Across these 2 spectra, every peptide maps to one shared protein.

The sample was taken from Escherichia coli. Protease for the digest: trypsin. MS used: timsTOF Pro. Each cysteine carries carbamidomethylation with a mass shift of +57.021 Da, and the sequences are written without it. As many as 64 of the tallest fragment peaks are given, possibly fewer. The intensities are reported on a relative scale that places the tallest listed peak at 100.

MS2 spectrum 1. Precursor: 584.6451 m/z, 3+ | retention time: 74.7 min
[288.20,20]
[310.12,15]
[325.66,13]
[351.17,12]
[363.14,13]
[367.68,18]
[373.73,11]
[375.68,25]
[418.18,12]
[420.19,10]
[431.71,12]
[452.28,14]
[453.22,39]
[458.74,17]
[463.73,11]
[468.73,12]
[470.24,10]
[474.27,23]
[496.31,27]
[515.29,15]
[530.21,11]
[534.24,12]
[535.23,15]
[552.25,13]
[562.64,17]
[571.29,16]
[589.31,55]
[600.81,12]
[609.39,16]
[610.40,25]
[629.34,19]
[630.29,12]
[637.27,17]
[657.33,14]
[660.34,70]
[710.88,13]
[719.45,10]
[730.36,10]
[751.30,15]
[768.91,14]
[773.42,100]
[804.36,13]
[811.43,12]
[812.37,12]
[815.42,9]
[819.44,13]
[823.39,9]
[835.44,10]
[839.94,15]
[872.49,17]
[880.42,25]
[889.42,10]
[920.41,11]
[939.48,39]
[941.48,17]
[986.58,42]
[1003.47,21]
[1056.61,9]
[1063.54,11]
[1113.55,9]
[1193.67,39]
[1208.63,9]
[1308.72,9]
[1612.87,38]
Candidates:
  NTTQNHALVLADWLR: 99%
Fragment annotation: 288.20 y2, 431.71 b8-H2O++, 474.27 y3, 571.29 y4-H2O, 589.31 y4, 660.34 y5, 768.91 y13++, 773.42 y6, 819.44 y14++, 872.49 y7, 880.42 b8, 1056.61 y9, 1193.67 y10

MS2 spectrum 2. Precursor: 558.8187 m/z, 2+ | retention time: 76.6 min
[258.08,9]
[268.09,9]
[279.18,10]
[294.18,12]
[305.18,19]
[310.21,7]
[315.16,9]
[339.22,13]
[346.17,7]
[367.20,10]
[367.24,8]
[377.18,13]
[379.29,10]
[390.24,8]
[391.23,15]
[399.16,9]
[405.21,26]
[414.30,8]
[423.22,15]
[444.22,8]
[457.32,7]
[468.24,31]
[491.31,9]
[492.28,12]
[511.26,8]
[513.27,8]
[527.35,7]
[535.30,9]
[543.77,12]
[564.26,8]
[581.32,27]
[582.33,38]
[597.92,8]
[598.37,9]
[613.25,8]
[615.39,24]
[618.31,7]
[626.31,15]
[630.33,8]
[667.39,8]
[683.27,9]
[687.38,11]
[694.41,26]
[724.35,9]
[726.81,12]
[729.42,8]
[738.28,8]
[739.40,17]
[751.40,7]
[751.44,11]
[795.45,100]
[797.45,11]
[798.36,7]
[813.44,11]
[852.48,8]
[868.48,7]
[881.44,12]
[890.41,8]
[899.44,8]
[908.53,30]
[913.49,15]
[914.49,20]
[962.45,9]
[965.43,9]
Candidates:
  [Gln->pyro-Glu]-QPLTLLYSAK: 99%
Fragment annotation: 294.18 a3, 305.18 y3, 390.24 internal-LLY, 405.21 b4-H2O, 423.22 b4, 468.24 y4, 581.32 y5, 694.41 y6, 795.45 y7, 908.53 y8

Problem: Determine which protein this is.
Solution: Uncharacterized protein YeaO (yeaO, P76243).

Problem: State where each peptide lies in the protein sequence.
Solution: QPLTLLYSAK (89-98), NTTQNHALVLADWLR (99-113).

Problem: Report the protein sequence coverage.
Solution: Of the 115 residues in the protein, the peptides cover 25, or 22%.